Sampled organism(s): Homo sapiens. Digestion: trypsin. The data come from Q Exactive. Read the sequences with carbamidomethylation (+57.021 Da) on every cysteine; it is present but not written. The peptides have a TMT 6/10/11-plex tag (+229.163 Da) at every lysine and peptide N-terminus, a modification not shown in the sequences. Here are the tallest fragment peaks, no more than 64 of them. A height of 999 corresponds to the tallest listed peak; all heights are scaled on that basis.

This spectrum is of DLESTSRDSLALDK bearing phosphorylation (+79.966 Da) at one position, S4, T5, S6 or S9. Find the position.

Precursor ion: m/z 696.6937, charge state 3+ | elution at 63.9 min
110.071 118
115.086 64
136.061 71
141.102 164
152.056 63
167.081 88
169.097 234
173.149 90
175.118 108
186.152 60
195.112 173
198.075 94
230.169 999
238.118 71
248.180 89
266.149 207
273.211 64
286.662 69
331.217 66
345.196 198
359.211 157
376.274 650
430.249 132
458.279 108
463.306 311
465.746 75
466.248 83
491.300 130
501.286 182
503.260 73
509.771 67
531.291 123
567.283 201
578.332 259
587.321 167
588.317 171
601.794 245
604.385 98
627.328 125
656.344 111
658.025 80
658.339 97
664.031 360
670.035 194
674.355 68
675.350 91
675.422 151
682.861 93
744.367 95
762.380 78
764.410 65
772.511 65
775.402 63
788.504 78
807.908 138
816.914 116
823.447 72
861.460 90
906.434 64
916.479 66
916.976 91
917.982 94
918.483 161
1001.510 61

The peptide is DLESTSRDS[Phospho]LALDK; the site is S9. The modification must be on S9, not on S6, to fit b7++ at 509.771 and b8++ at 567.283. When tested against b7++ at 509.771, b8++ at 567.283 and b5 at 775.402, the placement at S9 holds and the placement at T5 does not. It is S9, and not S4, that fits b7++ at 509.771, b8++ at 567.283 and b4 at 674.355.

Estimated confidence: near certain
Matched peaks: {"cleaved tag": 230.169, "b1": 345.196, "y1": 376.274, "b2": 458.279, "y2": 491.300, "b7++": 509.771, "b8++": 567.283, "b3": 587.321, "b9-H3PO4++": 601.794, "y3": 604.385, "b4-H2O": 656.344, "b10-H3PO4++": 658.339, "precursor-H3PO4+++": 664.031, "b4": 674.355, "y4": 675.422, "b5": 775.402, "y5": 788.504, "b13-H3PO4++": 807.908, "y13-H3PO4++": 823.447, "b7-NH3": 1001.510}